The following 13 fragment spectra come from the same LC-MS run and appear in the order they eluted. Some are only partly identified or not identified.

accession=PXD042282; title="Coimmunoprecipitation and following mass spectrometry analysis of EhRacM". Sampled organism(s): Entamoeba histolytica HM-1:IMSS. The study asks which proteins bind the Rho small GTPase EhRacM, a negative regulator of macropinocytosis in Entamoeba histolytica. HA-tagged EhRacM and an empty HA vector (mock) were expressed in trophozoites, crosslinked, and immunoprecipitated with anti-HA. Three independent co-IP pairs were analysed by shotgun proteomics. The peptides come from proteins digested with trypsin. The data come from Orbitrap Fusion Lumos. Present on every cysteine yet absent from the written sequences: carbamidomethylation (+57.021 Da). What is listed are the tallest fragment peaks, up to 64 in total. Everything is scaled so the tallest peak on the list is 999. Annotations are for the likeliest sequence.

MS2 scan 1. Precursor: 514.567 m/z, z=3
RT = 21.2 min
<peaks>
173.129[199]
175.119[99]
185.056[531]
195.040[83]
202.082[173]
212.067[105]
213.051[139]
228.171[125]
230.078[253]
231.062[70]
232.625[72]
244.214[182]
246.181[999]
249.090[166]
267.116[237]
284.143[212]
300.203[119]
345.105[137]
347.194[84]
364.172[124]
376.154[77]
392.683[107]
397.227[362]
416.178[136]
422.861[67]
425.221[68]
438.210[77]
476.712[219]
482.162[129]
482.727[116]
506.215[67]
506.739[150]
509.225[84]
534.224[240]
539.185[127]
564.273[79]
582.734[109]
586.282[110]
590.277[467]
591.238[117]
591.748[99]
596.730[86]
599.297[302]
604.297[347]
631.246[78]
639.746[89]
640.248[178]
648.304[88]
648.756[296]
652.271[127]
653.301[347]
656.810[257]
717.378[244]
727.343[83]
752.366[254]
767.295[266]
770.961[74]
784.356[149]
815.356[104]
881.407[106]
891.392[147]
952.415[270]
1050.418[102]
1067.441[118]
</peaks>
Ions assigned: 246.18 -> y2; 590.28 -> y6; 727.34 -> y7; 364.17 -> y7^2; 784.36 -> y8; 392.68 -> y8^2; 506.74 -> y10^2; 599.30 -> y12^2; 656.81 -> y13^2; 438.21 -> y13^3; 230.08 -> b2; 345.11 -> b3; 815.36 -> b8; 952.42 -> b9; 476.71 -> b9^2; 591.24 -> b12^2; 648.76 -> b13^2; 228.17 -> y2-18; 648.30 -> y13-17^2; 212.07 -> b2-18; 213.05 -> b2-17; 582.73 -> b12-17^2; 639.75 -> b13-18^2; 640.25 -> b13-17^2; 202.08 -> a2; 231.06 -> internal-DD; 416.18 -> internal-N(deam)GKD
Leading candidate: DNN(deam)GKDLGHGGDDVK
Certainty: very high
Modified residues: deamidation on N3 | Matched intensity: 47% | Bonds covered: 8 of 14 | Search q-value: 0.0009 | Residues the ladder does not order: D1-N2, G4-K5, D6-L7, G10-D12, V14-K15

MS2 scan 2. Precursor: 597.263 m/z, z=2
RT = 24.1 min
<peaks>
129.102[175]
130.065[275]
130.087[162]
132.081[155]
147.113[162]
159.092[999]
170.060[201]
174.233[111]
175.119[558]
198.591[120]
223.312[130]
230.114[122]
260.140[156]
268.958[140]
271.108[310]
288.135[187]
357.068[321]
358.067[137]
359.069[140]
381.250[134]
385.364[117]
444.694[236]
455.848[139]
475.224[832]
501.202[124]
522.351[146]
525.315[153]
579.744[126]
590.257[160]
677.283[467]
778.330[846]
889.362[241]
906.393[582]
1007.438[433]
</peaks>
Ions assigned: 175.12 -> y1; 475.22 -> y5; 590.26 -> y6; 677.28 -> y7; 778.33 -> y8; 906.39 -> y9; 1007.44 -> y10; 288.14 -> b2; 889.36 -> y9-17; 444.69 -> y9-18^2; 260.14 -> a2; 230.11 -> internal-TQ; 159.09 -> Imm-W
Leading candidate: WTQTSN(deam)GGADR
Certainty: very high
Modified residues: deamidation on N6 | Matched intensity: 63% | Bonds covered: 7 of 10 | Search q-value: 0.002 | Residues the ladder does not order: G7-D10

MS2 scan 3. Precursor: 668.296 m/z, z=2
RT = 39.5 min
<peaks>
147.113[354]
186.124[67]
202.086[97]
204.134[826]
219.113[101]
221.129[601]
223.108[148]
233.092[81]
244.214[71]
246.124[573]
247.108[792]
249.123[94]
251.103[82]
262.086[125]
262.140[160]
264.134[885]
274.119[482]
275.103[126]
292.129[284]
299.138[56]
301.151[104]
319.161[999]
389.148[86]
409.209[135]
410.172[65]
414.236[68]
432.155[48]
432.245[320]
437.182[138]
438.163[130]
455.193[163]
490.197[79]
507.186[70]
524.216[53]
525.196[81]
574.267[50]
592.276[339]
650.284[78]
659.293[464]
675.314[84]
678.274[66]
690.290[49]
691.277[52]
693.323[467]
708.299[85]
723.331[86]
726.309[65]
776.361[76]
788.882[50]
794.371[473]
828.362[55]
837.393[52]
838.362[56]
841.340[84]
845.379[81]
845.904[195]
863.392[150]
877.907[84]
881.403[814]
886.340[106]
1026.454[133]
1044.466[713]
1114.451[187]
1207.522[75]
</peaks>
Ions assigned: 147.11 -> y1; 204.13 -> y2; 319.16 -> y3; 432.25 -> y4; 592.28 -> y5; 693.32 -> y6; 794.37 -> y7; 881.40 -> y8; 1044.47 -> y9; 1207.52 -> y10; 292.13 -> b2; 455.19 -> b3; 186.12 -> y2-18; 301.15 -> y3-18; 414.24 -> y4-18; 675.31 -> y6-18; 776.36 -> y7-18; 863.39 -> y8-18; 1026.45 -> y9-18; 274.12 -> b2-18; 275.10 -> b2-17; 437.18 -> b3-18; 438.16 -> b3-17; 524.22 -> b4-18; 525.20 -> b4-17; 726.31 -> b6-18; 886.34 -> b7-18; 1114.45 -> b9-18; 264.13 -> a2; 659.29 -> precursor-18^2; 223.11 -> internal-YS-28; 233.09 -> internal-YS-18; 251.10 -> internal-YS; 262.09 -> internal-TC; 389.15 -> internal-CLN(deam); 490.20 -> internal-TCLN(deam)
Leading candidate: QYYSTTCLN(deam)GK
Certainty: very high
Modified residues: deamidation on N9 | Matched intensity: 71% | Bonds covered: 10 of 10 | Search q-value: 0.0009 | Residues the ladder does not order: none

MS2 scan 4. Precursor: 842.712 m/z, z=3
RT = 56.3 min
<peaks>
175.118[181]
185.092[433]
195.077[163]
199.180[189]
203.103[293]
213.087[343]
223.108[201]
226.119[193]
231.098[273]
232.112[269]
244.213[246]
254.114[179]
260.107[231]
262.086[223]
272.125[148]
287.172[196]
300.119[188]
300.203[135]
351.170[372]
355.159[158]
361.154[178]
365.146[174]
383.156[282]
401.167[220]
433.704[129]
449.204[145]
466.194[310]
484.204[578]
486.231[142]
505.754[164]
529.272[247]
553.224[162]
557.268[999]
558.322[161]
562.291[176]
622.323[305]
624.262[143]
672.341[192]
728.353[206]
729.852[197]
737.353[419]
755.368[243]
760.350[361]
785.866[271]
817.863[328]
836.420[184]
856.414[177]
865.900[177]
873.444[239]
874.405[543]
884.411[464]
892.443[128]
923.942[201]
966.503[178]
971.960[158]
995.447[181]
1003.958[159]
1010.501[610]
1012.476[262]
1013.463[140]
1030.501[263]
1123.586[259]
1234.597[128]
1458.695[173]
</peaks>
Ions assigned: 351.17 -> y3; 622.32 -> y6; 737.35 -> y7; 836.42 -> y8; 1030.50 -> y10; 1234.60 -> y12; 760.35 -> y15^2; 817.86 -> y16^2; 874.41 -> y17^2; 923.94 -> y18^2; 1003.96 -> y19^2; 231.10 -> b2; 287.17 -> y3-64; 558.32 -> y6-64; 966.50 -> y10-64; 728.35 -> y15-64^2; 785.87 -> y16-64^2; 865.90 -> y17-17^2; 971.96 -> y19-64^2; 995.45 -> y19-17^2; 213.09 -> b2-18; 300.12 -> b3-18; 401.17 -> b4-18; 203.10 -> a2; 272.13 -> internal-VN(deam)G; 361.15 -> internal-TCV
Leading candidate: ETSTTCVLDGNNGFGHVN(deam)GTIGM(ox)K
Certainty: very high
Modified residues: deamidation on N18 and oxidation on M23 | Matched intensity: 40% | Bonds covered: 12 of 23 | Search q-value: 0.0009 | Residues the ladder does not order: E1-T2, S3-T5, G10-N12, G13-F14, G15-H16, G19-I21, G22-K24

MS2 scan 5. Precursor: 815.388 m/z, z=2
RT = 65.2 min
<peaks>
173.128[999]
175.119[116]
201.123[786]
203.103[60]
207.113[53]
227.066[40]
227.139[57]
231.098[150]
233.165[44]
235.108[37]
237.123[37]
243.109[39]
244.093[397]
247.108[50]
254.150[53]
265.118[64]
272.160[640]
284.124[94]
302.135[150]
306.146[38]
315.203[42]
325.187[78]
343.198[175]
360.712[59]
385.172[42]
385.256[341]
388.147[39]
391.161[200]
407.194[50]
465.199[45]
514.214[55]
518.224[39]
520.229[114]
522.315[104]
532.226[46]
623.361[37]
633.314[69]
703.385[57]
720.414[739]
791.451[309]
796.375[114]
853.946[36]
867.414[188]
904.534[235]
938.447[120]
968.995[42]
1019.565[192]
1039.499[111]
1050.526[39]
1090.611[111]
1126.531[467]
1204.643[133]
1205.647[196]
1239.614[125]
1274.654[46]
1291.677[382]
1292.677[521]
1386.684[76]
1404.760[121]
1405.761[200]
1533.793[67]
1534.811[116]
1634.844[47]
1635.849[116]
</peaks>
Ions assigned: 175.12 -> y1; 520.23 -> y4; 633.31 -> y5; 796.38 -> y6; 867.41 -> y7; 938.45 -> y8; 1039.50 -> y9; 1126.53 -> y10; 1239.61 -> y11; 1386.68 -> y12; 244.09 -> b2; 391.16 -> b3; 227.07 -> b2-17; 306.15 -> internal-AAY; 407.19 -> internal-TAAY
Leading candidate: N(deam)QFISTAAYLGQCR
Certainty: moderate
Could also be: NQ(deam)FISTAAYLGQCR - very low

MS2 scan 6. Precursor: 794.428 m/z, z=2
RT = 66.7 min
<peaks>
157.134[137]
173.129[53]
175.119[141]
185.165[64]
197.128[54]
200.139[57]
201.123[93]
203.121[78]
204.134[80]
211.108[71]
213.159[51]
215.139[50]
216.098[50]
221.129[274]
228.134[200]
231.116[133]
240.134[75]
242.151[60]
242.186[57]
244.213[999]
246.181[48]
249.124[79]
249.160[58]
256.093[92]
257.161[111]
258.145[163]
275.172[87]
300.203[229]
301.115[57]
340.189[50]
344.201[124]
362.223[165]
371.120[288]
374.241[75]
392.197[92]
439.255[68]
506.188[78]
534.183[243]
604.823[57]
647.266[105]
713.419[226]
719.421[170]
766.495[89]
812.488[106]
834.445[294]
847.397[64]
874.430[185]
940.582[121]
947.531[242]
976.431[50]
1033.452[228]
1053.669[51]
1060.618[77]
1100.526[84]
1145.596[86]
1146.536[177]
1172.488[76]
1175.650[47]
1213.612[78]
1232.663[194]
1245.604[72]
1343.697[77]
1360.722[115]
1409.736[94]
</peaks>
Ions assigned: 175.12 -> y1; 719.42 -> y6; 834.45 -> y7; 947.53 -> y8; 1060.62 -> y9; 1175.65 -> y10; 1232.66 -> y11; 1360.72 -> y12; 228.13 -> b2; 1343.70 -> y12-17; 211.11 -> b2-17; 200.14 -> a2; 301.12 -> internal-QGD
Leading candidate: VQQGDILN(deam)GQVIFR
Certainty: very high
Modified residues: deamidation on N8 | Matched intensity: 22% | Bonds covered: 8 of 13 | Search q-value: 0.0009 | Residues the ladder does not order: V1-Q2, G9-F13

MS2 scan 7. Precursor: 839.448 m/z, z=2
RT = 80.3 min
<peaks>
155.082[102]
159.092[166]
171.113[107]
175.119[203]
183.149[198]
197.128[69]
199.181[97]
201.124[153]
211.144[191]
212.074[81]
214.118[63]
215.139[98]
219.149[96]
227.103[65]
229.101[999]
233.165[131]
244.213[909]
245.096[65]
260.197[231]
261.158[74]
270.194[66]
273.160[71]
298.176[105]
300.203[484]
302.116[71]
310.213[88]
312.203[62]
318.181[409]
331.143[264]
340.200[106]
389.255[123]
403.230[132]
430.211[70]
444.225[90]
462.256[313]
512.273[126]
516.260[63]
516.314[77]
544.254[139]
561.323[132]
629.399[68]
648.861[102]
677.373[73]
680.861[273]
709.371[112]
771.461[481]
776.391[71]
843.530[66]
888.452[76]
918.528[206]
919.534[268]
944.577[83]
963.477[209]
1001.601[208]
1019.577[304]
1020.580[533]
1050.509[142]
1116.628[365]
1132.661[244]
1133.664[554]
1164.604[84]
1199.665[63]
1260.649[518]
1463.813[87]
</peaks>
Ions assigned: 175.12 -> y1; 403.23 -> y3; 516.31 -> y4; 629.40 -> y5; 843.53 -> y7; 944.58 -> y8; 1001.60 -> y9; 1116.63 -> y10; 680.86 -> y12^2; 709.37 -> y13^2; 261.16 -> b2; 318.18 -> b3; 1199.67 -> y11-64; 648.86 -> y12-64^2; 677.37 -> y13-64^2; 544.25 -> b5-18; 233.17 -> a2
Leading candidate: IFGPM(ox)N(deam)GTTLLILDR
Certainty: very high
Modified residues: oxidation on M5 and deamidation on N6 | Matched intensity: 21% | Bonds covered: 10 of 14 | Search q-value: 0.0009 | Residues the ladder does not order: I1-F2, P4-M5, T9-L10, L13-D14

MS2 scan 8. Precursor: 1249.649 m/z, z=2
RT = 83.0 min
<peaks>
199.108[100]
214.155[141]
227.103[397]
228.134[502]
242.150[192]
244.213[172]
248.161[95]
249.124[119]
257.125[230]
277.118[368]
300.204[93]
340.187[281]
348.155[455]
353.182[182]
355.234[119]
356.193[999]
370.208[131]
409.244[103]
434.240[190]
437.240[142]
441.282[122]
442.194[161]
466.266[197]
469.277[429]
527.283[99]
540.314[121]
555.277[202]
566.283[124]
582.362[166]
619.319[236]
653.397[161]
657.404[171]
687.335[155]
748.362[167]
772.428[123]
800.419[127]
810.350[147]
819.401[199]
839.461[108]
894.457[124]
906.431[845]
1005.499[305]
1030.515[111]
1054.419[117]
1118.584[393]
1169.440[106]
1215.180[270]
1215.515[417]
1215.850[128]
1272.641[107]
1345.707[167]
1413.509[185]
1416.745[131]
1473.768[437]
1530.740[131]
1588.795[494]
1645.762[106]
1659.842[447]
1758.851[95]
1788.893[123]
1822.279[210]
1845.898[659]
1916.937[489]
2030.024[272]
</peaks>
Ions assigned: 248.16 -> y2; 434.24 -> y3; 619.32 -> y5; 748.36 -> y6; 819.40 -> y7; 906.43 -> y8; 1005.50 -> y9; 1118.58 -> y10; 1345.71 -> y12; 1416.75 -> y13; 1473.77 -> y14; 1588.80 -> y15; 1659.84 -> y16; 1845.90 -> y18; 1916.94 -> y19; 2030.02 -> y20; 228.13 -> b2; 356.19 -> b3; 469.28 -> b4; 582.36 -> b5; 653.40 -> b6; 839.46 -> b8; 441.28 -> a4; 214.16 -> internal-QI-28; 242.15 -> internal-QI; 257.13 -> internal-QQ; 355.23 -> internal-QIL; 370.21 -> internal-QQI
Leading candidate: VQQILAGEAN(deam)GANILVSAENAWTK
Certainty: very high
Modified residues: deamidation on N10 | Matched intensity: 58% | Bonds covered: 18 of 23 | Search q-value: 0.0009 | Residues the ladder does not order: V1-Q2, G7-E8, N13-I14, N20-A21, T23-K24

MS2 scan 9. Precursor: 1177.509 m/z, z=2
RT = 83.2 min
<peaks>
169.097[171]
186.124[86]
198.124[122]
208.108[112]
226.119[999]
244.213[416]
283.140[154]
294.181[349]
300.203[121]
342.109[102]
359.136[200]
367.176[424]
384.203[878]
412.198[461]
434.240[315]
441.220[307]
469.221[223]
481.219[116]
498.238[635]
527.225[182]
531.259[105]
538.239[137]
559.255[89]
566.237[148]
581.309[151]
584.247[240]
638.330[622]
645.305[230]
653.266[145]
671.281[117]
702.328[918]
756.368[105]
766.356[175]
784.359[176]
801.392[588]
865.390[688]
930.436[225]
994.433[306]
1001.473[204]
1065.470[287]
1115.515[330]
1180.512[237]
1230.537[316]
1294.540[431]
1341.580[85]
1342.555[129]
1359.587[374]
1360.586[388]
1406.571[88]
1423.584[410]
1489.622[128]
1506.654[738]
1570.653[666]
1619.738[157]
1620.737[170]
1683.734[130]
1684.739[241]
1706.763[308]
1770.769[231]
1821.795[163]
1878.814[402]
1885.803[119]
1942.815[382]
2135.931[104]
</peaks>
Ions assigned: 294.18 -> y2; 441.22 -> y3; 498.24 -> y4; 645.31 -> y5; 702.33 -> y6; 865.39 -> y7; 994.43 -> y8; 1065.47 -> y9; 1294.54 -> y11; 1423.58 -> y12; 1570.65 -> y13; 1683.73 -> y14; 1770.77 -> y15; 1885.80 -> y16; 1942.82 -> y17; 226.12 -> b3; 412.20 -> b4; 469.22 -> b5; 584.25 -> b6; 671.28 -> b7; 784.36 -> b8; 1360.59 -> b13; 1489.62 -> b14; 434.24 -> y4-64; 581.31 -> y5-64; 638.33 -> y6-64; 801.39 -> y7-64; 930.44 -> y8-64; 1001.47 -> y9-64; 1115.52 -> y10-64; 1230.54 -> y11-64; 1359.59 -> y12-64; 1506.65 -> y13-64; 1619.74 -> y14-64; 1706.76 -> y15-64; 1821.80 -> y16-64; 1878.81 -> y17-64; 2135.93 -> y19-64; 208.11 -> b3-18; 566.24 -> b6-18; 653.27 -> b7-18; 766.36 -> b8-18; 198.12 -> a3; 384.20 -> a4; 756.37 -> a8; 169.10 -> internal-PA; 359.14 -> internal-WGN(deam); 527.23 -> internal-PAWGN(deam); 1620.74 -> y14-64 iso1; 1684.74 -> y14 iso1
Leading candidate: GPAWGN(deam)SLFEDNAEYGFGM(ox)FK
Certainty: very high
Modified residues: deamidation on N6 and oxidation on M19 | Matched intensity: 88% | Bonds covered: 16 of 20 | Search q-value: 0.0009 | Residues the ladder does not order: G1-A3, D11-N12, F20-K21

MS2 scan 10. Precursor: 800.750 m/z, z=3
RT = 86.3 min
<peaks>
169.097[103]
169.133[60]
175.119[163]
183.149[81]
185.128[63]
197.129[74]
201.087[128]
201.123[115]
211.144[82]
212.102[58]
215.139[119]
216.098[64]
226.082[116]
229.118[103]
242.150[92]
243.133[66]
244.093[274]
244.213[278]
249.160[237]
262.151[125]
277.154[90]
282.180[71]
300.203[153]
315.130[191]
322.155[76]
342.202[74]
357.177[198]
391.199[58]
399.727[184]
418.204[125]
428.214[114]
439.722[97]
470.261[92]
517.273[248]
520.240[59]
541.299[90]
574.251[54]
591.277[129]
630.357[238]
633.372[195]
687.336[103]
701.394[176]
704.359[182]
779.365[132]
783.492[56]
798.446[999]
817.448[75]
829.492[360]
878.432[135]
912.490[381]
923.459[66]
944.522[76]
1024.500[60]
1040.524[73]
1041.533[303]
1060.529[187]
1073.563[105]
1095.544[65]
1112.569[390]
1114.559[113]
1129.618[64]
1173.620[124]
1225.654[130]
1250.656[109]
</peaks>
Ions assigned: 175.12 -> y1; 633.37 -> y5; 829.49 -> y7; 944.52 -> y8; 1073.56 -> y9; 243.13 -> b2; 215.14 -> a2
Leading candidate: EIEIQESGLDIVEDPVPFITR at M+1
Certainty: high
Modified residues: none | Matched intensity: 12% | Bonds covered: 6 of 20 | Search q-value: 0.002 | Residues the ladder does not order: E1-I2, E3-V12, P15-V16, P17-T20

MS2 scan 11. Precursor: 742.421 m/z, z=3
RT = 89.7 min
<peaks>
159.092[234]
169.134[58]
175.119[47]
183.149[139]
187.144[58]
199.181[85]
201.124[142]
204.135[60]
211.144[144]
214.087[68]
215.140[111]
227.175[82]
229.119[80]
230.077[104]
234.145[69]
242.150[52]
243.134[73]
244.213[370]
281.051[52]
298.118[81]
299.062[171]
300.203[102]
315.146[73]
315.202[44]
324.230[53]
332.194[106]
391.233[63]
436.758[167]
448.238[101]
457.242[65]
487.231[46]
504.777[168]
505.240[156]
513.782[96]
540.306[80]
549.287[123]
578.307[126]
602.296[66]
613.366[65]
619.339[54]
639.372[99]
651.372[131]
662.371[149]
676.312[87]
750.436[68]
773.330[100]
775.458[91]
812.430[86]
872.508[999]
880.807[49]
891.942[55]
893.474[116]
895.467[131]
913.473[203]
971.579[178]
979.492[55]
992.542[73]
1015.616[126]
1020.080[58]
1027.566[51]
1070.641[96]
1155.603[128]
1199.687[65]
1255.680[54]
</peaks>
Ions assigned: 234.15 -> y2; 549.29 -> y5; 662.37 -> y6; 775.46 -> y7; 872.51 -> y8; 436.76 -> y8^2; 971.58 -> y9; 1070.64 -> y10; 1199.69 -> y11; 230.08 -> b2; 505.24 -> b4; 602.30 -> b5; 812.43 -> b7; 913.47 -> b8; 457.24 -> b8^2; 513.78 -> b9^2; 1155.60 -> b10; 578.31 -> b10^2; 315.20 -> y3-18; 487.23 -> b4-18; 895.47 -> b8-18; 448.24 -> b8-18^2; 504.78 -> b9-18^2; 183.15 -> internal-PL-28; 187.14 -> internal-LT-28; 199.18 -> internal-LL-28; 201.12 -> internal-LS; 211.14 -> internal-PL; 215.14 -> internal-LT; 227.18 -> internal-LL; 229.12 -> internal-EV; 243.13 -> internal-LE; 324.23 -> internal-PLL; 540.31 -> internal-PLLSE; 639.37 -> internal-PLLSEV; 651.37 -> internal-PPLTLE
Leading candidate: N(deam)NKFPPLTLEVVPLLSEVSK
Certainty: low
Could also be: NN(deam)KFPPLTLEVVPLLSEVSK - low

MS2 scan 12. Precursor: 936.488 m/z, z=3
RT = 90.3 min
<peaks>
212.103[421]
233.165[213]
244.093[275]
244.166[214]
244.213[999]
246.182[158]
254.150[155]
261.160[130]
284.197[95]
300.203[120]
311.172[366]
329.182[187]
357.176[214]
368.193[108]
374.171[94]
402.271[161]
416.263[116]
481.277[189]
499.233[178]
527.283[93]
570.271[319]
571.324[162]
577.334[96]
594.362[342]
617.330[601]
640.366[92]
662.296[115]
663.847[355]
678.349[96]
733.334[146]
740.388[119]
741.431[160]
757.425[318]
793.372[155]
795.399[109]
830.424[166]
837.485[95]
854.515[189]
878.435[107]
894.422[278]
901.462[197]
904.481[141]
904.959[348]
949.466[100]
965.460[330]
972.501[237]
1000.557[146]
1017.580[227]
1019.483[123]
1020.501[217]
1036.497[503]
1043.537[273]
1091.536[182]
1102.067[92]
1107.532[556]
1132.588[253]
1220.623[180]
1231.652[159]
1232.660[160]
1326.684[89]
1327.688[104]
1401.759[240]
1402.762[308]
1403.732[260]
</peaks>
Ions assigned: 246.18 -> y2; 402.27 -> y4; 678.35 -> y6; 793.37 -> y7; 894.42 -> y8; 965.46 -> y9; 1036.50 -> y10; 1107.53 -> y11; 1220.62 -> y12; 261.16 -> b2; 571.32 -> b5; 741.43 -> b7; 854.52 -> b8; 1017.58 -> b9; 1401.76 -> b13; 830.42 -> y8-64; 901.46 -> y9-64; 972.50 -> y10-64; 1043.54 -> y11-64; 837.49 -> b8-17; 1000.56 -> b9-17; 233.17 -> a2; 1403.73 -> precursor^2; 254.15 -> internal-PVG; 284.20 -> internal-GLL; 311.17 -> internal-PNV; 368.19 -> internal-PNVG; 481.28 -> internal-PNVGL; 499.23 -> internal-PVGMN; 570.27 -> internal-PVGMNA; 594.36 -> internal-PNVGLL; 1402.76 -> b13 iso1
Leading candidate: LFPNVGLLYPVGMNALAAATDM(ox)EGVVK at M+1
Certainty: high
Could also be: LFPNVGLLYPVGMN(deam)ALAAATDM(ox)EGVVK - very low
Modified residues: oxidation on M22 | Matched intensity: 51% | Bonds covered: 15 of 26 | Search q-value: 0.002 | Residues the ladder does not order: L1-F2, P3-V5, G6-L7, P10-M13, N14-A15, M22-E23, G24-V25, V26-K27

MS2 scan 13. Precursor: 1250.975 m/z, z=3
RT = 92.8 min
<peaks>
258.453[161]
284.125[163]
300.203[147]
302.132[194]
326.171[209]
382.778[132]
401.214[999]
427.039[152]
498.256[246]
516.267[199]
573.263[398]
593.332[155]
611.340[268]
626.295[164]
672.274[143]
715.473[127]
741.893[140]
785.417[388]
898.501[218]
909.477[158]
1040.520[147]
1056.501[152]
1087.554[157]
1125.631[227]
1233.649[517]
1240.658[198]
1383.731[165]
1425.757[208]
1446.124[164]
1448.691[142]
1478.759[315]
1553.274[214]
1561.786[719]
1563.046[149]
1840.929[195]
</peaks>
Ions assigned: 401.21 -> y3; 573.26 -> y5; 785.42 -> y7; 898.50 -> y8; 1125.63 -> y10; 1240.66 -> y11; 1840.93 -> y17; 1561.79 -> y29^2; 516.27 -> b5; 1553.27 -> y29-17^2; 326.17 -> b3-18; 498.26 -> b5-18; 611.34 -> b6-18; 284.13 -> internal-PAN(deam); 302.13 -> internal-TEA
Leading candidate: LTEATLPAN(deam)GNTIYHLSITAEDLADNIILVGDPER
Certainty: moderate
Could also be: LTEATLPANGN(deam)TIYHLSITAEDLADNIILVGDPER - very low